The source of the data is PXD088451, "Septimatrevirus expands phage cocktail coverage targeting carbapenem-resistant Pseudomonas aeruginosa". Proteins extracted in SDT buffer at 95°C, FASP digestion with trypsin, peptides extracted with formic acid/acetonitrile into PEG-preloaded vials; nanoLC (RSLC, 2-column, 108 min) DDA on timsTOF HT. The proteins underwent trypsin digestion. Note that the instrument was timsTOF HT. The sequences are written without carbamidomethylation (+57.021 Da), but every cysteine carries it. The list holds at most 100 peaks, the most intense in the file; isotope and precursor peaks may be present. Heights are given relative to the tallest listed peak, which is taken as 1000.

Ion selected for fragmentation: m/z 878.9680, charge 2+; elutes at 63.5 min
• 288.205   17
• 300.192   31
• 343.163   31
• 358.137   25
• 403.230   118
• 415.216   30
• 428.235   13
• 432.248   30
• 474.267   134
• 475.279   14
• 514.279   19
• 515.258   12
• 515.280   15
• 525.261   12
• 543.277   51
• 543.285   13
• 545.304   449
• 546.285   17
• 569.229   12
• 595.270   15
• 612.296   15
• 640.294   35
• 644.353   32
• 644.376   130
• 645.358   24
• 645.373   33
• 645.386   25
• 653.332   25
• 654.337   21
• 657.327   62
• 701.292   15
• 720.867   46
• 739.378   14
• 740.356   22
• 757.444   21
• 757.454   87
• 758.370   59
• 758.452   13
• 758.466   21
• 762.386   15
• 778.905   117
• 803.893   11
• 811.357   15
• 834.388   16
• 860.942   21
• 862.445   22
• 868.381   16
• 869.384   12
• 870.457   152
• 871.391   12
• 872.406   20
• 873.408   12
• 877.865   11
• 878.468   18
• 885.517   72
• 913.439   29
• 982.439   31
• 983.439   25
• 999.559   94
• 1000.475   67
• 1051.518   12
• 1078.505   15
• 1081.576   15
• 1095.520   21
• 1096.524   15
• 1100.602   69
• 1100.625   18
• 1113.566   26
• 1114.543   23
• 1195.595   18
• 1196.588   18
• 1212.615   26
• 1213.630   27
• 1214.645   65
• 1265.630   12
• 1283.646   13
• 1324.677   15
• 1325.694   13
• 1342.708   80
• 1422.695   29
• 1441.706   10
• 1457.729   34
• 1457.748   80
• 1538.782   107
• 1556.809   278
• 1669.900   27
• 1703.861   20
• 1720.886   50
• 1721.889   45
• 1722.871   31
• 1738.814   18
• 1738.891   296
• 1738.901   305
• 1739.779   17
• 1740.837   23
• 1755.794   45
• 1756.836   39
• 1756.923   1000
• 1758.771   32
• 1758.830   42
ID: SIVDQNTNQLVAADLR
Assignment confidence: 0.99
Alternative assignments: n/a
Modified residues: none; Chemical formula: C73H125N23O27; Intensity explained: 66%; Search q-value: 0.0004; Protein: Uncharacterized protein (A0A6M4B796); Location: 15-30; Cleavage: one end was not made by the enzyme; Stretches of unproven order: L15-R16
Interpreted peaks: 288.205 = y2+; 300.192 = b3+; 343.163 = int VDQ; 358.137 = int DQN; 403.230 = y3+; 415.216 = b4+; 474.267 = y4+; 515.280 = a5+; 525.261 = b5-H2O+; 543.277 = b5+; 545.304 = y5+; 640.294 = b6-NH3+; 644.376 = y6+; 657.327 = b6+; 720.867 = y13-NH3++; 740.356 = b7-H2O+; 757.454 = y7+; 758.370 = b7+; 758.452 = y7+ isotope; 778.905 = y14++; 870.457 = p-NH3++; 872.406 = b8+; 873.408 = b8+ isotope; 885.517 = y8+; 999.559 = y9+; 1000.475 = b9+; 1100.602 = y10+; 1113.566 = b10+; 1195.595 = b11-NH3+; 1196.588 = b11-NH3+ isotope; 1212.615 = b11+; 1214.645 = y11+; 1265.630 = b12-H2O+; 1283.646 = b12+; 1324.677 = y12-H2O+; 1342.708 = y12+; 1457.729 = y13+; 1538.782 = y14-H2O+; 1556.809 = y14+; 1669.900 = y15+; 1756.923 = p+